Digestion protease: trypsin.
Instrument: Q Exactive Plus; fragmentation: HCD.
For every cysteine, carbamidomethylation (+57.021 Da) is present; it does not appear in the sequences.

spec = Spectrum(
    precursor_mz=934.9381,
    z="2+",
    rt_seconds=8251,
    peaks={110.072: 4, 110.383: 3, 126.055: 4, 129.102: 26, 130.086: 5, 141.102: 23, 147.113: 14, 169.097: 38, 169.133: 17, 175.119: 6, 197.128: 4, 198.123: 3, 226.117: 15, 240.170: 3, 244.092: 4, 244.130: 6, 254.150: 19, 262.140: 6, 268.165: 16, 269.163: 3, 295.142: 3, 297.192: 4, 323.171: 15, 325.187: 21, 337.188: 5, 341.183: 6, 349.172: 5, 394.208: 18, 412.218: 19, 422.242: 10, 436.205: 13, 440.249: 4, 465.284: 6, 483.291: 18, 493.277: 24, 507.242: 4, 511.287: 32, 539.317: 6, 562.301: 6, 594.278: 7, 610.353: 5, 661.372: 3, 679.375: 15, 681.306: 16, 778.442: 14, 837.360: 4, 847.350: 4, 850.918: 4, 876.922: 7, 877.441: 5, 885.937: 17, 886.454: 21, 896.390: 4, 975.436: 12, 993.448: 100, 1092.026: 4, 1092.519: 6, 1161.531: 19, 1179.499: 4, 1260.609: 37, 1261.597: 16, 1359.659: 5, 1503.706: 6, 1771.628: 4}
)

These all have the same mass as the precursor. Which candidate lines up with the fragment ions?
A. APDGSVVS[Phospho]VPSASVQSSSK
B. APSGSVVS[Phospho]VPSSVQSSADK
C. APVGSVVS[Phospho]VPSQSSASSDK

APVGSVVS[Phospho]VPSQSSASSDK, choice C.

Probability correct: 99%
Peak assignments:
129.102  y_1-18
130.086  y_1-17
141.102  a_2
147.113  y_1
169.097  b_2
169.133  int(PV-28)
197.128  int(PV)
240.170  a_3
244.130  y_2-18
254.150  int(PVG)
262.140  y_2
268.165  b_3
297.192  a_4
325.187  b_4
341.183  int(PVGS)
349.172  y_3
394.208  b_5-18
412.218  b_5
436.205  y_4
440.249  int(PVGSV)
483.291  a_6
493.277  b_6-18
507.242  y_5
511.287  b_6
539.317  int(PVGSVV)
594.278  y_6
610.353  b_7
679.375  b_8-98
681.306  y_7
778.442  b_9-98
896.390  y_9
975.436  y_10-18
993.448  y_10
1092.519  y_11
1161.531  y_12-98
1260.609  y_13-98